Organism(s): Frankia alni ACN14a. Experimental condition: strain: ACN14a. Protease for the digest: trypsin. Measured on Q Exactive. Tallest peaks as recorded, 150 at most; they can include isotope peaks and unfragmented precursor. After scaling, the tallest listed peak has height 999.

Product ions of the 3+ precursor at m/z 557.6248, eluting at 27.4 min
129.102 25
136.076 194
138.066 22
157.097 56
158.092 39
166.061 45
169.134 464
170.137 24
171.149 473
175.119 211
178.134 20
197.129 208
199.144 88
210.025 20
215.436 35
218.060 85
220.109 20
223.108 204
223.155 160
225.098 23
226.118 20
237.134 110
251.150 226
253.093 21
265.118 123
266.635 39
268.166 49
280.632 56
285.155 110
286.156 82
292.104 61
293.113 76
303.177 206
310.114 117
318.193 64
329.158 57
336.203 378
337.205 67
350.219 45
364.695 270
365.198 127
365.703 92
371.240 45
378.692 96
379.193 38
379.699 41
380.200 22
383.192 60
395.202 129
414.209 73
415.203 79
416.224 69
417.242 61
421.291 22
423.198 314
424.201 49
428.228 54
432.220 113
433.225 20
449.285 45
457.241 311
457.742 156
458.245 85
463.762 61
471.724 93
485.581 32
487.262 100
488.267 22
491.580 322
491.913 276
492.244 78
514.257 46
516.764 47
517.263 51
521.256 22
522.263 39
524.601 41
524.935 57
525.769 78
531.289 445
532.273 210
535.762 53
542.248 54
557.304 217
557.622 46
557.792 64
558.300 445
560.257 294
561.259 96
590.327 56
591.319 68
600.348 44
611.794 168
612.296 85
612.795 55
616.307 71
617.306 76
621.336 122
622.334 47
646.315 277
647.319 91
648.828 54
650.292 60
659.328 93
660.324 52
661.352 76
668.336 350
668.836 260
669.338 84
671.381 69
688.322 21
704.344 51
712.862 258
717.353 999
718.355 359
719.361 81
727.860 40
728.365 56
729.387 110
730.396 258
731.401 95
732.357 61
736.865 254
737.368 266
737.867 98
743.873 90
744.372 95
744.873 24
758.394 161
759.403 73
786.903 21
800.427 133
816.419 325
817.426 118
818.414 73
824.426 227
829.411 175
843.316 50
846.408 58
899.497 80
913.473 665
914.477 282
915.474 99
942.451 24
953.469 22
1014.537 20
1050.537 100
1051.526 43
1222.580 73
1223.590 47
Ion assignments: y7 at 717.353; y9 at 913.473; a2 at 171.149; internal-PV-CO at 169.134; y5 at 531.289; b3 at 336.203; y7+i at 718.355; y13²⁺ at 668.336; y8 at 816.419; y14³⁺ at 491.580; internal-HLGD at 423.198; y9²⁺ at 457.241; y9+i at 914.477; y6 at 646.315; y14³⁺+i at 491.913; y14²⁺+i at 737.368; y13²⁺+i at 668.836; a7 at 730.396; y14²⁺ at 736.865; internal-HL at 251.150; y1 at 175.119; internal-PV at 197.129; y3 at 303.177; y12²⁺ at 611.794; b7 at 758.394; internal-HL-CO at 223.155; y9²⁺+i at 457.742; b6 at 621.336; y8+i at 817.426; internal-GDH at 310.114; y4 at 432.220; internal-VH at 237.134; y10 at 1050.537; y9+2i at 915.474; y14²⁺+2i at 737.867; a7+i at 731.401; y13-H2O²⁺ at 659.328; y6+i at 647.319; b2 at 199.144; y12²⁺+i at 612.296; y9²⁺+2i at 458.245; y13²⁺+2i at 669.338; y7+2i at 719.361; y14³⁺+2i at 492.244; y10²⁺ at 525.769; y4-H2O at 414.209; y12 at 1222.580; b7+i at 759.403; b3+i at 337.205; b3-H2O at 318.193; internal-PVAD at 383.192; y15³⁺+i at 524.935; y14-H2O²⁺+i at 728.365; y12²⁺+2i at 612.795; b8²⁺ at 428.228; y10-H2O²⁺+i at 517.263; internal-PVA at 268.166; internal-HLGD+i at 424.201; y10-H2O²⁺ at 516.764; y12+i at 1223.590; b6+i at 622.334; y5-NH3 at 514.257; prec³⁺ at 557.622; b4 at 449.285; internal-VHL at 350.219; y15³⁺ at 524.601; y14-H2O²⁺ at 727.860; y1-NH3 at 158.092; internal-PV-CO+i at 170.137; internal-DH-CO at 225.098; a4 at 421.291; internal-DH at 253.093; y4+i at 433.225
Putative peptide: VVHLGDHPVADVEGAR (high)
Mods: none; Calculated monoisotopic mass: 1669.8536 Da; Bond coverage: 13 of 15; Taxon: Frankia alni; Neutral mass: 1669.853 Da